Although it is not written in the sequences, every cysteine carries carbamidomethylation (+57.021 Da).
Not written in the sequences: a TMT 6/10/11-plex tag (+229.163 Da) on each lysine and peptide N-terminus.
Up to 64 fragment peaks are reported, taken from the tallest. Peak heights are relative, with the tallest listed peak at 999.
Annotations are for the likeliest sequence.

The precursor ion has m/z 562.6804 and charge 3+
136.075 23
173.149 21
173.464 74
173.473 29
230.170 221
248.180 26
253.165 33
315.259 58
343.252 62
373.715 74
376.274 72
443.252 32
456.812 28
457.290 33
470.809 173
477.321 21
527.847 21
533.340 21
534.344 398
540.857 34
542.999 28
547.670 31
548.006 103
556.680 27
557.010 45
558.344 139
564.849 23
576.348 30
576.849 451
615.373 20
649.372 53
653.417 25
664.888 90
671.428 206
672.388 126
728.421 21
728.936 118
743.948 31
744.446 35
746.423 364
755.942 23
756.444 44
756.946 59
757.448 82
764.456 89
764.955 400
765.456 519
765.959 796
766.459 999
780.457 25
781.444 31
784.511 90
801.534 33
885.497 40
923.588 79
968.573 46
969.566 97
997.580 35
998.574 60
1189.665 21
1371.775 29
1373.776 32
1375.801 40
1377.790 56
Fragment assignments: y1 +K = 376.274 | y2 +T = 477.321 | y3 +G = 534.344 | y4 +D = 649.372 | y5 +P = 746.423 | y5^2 = 373.715 | y8^2 +LIR = 564.849 | y9^2 +T = 615.373 | y10^2 +N = 672.388 | b1 +I = 343.252 | b3 +NT = 558.344 | b4 +L = 671.428 | b5 +I = 784.511 | b6^2 +R = 470.809 | b8^2 +PD = 576.849 | y6-NH3 = 885.497 | y6-NH3^2 = 443.252 | y7-NH3 = 998.574 | b4-H2O = 653.417 | b6-NH3 = 923.588 | a1 = 315.259 | parent-H2O^3 = 556.680 | parent-NH3^3 = 557.010 | intact tag = 230.170
Candidate peptides: {"INTLIRPDGTK": "99%"}
Mods: only the fixed ones; Formula: C69[13C]8H134N18[15N]2O21; Calculated monoisotopic mass: 1685.0241 Da; Precursor error: -2.8 ppm; Explained intensity: 40%; Protein: 60S ribosomal protein L25-like protein (CTHT_0023650, G0S507); Protein positions: 123-133; Protein's organism: Chaetomium thermophilum; Neutral mass: 1685.019 Da; Stretches of unproven order: none

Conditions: In terms of species, the sample is from Thermochaetoides thermophila. Sample conditions: strain: CGMCC 3.17990; material: mycelium; medium: CCM medium; time: 3 days growth; temperature: 30, 50 and 55 °C mixed in one TMT set; fraction: 8. The protein sample was treated with trypsin for digestion. Run on Q Exactive Plus, fragmented with HCD.